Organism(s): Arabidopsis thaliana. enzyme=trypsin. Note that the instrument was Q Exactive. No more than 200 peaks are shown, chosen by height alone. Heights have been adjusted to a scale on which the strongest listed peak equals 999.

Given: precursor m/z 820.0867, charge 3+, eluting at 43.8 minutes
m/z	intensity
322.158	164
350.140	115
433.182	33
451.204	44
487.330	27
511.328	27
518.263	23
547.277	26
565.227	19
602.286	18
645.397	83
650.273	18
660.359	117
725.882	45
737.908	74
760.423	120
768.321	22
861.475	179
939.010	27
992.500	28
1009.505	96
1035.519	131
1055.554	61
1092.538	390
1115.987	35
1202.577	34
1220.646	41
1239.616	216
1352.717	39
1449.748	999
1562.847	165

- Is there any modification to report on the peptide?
  Yes, it is modified: propionamide on C12.

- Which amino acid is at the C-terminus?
  Lysine (K).

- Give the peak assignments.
  a2 at 322.158; b3 at 451.204; y4 at 487.330; y9^2 at 518.263; int TMWK at 547.277; y6 at 645.397; y7 at 760.423; b5 at 768.321; y8 at 861.475; y16^2 at 939.010; b7 at 1009.505; y9 at 1035.519; y10 at 1092.538; y11 at 1239.616; y12 at 1352.717; y13 at 1449.748; y14 at 1562.847

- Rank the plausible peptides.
  YWTMWKLPLFGC(pam)TDSAQVLK (good, 90%)